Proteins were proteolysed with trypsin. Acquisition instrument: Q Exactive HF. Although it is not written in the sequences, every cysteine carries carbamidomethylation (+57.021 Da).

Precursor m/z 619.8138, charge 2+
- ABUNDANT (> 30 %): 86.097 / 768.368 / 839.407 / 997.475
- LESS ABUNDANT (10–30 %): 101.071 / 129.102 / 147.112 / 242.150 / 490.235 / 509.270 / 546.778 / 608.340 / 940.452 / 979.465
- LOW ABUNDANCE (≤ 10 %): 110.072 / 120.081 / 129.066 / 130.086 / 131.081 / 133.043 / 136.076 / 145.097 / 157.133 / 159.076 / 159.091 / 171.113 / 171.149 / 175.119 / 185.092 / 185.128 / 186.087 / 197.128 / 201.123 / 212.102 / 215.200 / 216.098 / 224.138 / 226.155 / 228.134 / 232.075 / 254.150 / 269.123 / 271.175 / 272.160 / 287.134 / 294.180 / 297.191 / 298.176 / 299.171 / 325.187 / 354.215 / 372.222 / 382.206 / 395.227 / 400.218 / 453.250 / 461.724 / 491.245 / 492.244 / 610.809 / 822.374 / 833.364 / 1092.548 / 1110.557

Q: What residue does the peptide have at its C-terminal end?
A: K, that is, lysine.

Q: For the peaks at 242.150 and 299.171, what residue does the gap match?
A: The distance between the peaks is 57.021, which fits the residue mass of glycine (G), 57.021.

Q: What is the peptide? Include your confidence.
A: {"GALGTACVNTFK": "confident, 99%"}

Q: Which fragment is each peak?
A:
- y1, 147.112
- y2, 294.180
- y3, 395.227
- y4, 509.270
- y5, 608.340
- y6, 768.368
- y7, 839.407
- y8, 940.452
- y9, 997.475
- y10, 1110.557
- b2, 129.066
- b3, 242.150
- b4, 299.171
- b5, 400.218
- y1-H2O, 129.102
- y1-NH3, 130.086
- y4-NH3, 492.244
- y7-NH3, 822.374
- y8-H2O 2+, 461.724
- y9-H2O, 979.465
- y9-H2O 2+, 490.235
- y10-H2O, 1092.548
- y10-H2O 2+, 546.778
- b3-H2O, 224.138
- b5-H2O, 382.206
- a2, 101.071
- a4, 271.175
- a5, 372.222
- precursor-H2O 2+, 610.809
- GT-CO internal, 131.081
- AL-CO internal, 157.133
- GT internal, 159.076
- LG internal, 171.113
- AL internal, 185.128
- NT internal, 216.098
- AC internal, 232.075
- LGT-H2O internal, 254.150
- LGT internal, 272.160
- imm(L/I), 86.097
- imm(F), 120.081
- imm(C(cam)), 133.043

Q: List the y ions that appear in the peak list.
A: y1, y2, y3, y4, y5, y6, y7, y8, y9 and y10.